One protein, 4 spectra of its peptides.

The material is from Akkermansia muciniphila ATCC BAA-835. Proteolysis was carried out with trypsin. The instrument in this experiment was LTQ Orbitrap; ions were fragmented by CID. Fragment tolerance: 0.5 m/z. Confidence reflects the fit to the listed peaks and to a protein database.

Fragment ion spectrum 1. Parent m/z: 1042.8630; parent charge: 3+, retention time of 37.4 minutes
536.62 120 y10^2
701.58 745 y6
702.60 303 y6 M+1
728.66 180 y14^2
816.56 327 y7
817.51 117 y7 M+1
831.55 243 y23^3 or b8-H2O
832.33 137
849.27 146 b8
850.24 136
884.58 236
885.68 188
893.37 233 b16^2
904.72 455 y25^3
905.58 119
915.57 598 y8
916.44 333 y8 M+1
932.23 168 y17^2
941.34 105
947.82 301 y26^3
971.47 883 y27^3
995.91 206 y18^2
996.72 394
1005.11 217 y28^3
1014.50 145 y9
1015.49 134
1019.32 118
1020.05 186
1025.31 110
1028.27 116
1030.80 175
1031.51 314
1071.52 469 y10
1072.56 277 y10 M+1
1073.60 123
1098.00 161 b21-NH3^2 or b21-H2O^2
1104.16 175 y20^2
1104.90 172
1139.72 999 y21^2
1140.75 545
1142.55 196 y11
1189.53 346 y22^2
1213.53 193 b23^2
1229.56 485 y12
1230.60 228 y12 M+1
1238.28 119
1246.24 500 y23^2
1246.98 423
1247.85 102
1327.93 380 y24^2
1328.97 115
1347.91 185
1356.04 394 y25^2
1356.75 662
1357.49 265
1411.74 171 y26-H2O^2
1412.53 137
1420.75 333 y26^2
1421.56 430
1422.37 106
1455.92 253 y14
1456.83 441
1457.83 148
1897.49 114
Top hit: NTAEGYNVATDKYEDLLSAGVVDPTKVTR [0.99]

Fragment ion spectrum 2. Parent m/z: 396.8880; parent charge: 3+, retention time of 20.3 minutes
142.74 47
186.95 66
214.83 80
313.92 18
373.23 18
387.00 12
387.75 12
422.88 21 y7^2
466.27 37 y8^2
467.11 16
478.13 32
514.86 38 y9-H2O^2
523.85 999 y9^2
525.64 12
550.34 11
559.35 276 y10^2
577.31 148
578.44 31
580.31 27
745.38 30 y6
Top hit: AADSVVEELKK [0.99]

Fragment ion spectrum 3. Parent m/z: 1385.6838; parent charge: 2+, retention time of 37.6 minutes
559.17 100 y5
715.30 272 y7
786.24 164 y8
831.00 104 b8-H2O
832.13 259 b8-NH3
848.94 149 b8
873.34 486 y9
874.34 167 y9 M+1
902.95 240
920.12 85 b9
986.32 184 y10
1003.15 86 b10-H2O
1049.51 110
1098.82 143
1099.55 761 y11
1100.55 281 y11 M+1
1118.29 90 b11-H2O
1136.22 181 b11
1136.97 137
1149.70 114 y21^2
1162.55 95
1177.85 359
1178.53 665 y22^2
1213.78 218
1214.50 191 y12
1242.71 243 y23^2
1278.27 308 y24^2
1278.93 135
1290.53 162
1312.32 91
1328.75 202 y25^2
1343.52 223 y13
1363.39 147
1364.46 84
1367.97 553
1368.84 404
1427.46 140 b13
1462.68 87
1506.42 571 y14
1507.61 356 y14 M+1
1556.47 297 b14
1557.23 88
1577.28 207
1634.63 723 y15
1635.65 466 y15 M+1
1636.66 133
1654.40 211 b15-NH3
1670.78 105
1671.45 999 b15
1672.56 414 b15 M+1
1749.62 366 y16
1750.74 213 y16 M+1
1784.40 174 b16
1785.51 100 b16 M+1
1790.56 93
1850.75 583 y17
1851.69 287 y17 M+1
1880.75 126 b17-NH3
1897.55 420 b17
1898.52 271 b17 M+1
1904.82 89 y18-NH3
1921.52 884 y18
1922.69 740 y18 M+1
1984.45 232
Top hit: NTAEGYNVATDKYEDLLSAGVVDPTK [0.99]

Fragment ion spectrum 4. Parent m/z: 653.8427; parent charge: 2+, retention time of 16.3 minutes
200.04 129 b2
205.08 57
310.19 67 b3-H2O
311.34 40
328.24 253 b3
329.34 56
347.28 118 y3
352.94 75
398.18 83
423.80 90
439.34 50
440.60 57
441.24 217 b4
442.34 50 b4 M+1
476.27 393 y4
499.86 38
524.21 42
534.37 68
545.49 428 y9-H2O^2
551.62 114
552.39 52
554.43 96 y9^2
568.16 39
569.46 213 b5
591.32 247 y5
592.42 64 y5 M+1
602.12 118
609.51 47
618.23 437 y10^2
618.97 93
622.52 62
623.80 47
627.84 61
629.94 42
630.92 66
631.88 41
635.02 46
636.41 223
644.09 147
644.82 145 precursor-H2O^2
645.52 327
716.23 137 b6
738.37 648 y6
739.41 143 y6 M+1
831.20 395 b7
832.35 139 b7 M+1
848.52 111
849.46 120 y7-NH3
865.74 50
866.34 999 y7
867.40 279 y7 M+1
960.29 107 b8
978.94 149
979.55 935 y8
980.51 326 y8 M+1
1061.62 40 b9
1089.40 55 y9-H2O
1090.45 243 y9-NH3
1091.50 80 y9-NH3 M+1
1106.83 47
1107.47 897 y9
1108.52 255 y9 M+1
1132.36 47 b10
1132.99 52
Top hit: AKQIQFDETAR [0.99]

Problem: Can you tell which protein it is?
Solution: Chaperonin GroEL (groEL, B2UKV8).

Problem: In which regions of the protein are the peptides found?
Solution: AKQIQFDETAR (2-12), AADSVVEELKK (122-132), NTAEGYNVATDKYEDLLSAGVVDPTK (472-497), NTAEGYNVATDKYEDLLSAGVVDPTKVTR (472-500).

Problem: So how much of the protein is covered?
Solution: Sequence coverage: 51/550 residues, 9%.